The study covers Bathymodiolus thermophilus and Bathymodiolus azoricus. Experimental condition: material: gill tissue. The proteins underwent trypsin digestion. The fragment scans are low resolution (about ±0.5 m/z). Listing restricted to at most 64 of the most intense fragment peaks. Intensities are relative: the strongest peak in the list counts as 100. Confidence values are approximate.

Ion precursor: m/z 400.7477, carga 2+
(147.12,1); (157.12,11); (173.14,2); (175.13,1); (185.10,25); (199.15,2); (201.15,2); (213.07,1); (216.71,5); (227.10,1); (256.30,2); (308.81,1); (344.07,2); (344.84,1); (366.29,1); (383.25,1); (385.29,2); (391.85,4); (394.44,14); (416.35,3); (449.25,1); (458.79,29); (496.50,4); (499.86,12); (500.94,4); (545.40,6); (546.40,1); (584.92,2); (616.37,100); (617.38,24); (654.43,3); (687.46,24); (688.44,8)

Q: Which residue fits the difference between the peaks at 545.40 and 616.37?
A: They sit 70.97 apart, and that matches alanine (A) (residue mass 71.04).

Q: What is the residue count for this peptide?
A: Number of residues: 8.

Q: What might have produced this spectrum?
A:
1) IAAEGLVK - firm

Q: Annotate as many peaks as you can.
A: 147.12 -> y1 | 157.12 -> a2 | 185.10 -> b2 | 385.29 -> b4 | 391.85 -> prec-H2O++ | 416.35 -> y4 | 545.40 -> y5 | 546.40 -> y5 isotope | 616.37 -> y6 | 617.38 -> y6 isotope | 654.43 -> b7 | 687.46 -> y7 | 688.44 -> y7 isotope

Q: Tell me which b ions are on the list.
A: b2, b4 and b7.

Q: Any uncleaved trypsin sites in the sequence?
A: No missed cleavages.

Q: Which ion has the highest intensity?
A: The peak at m/z 616.37 belongs to y6, i.e. the last 6 residues (AEGLVK), charge 1+.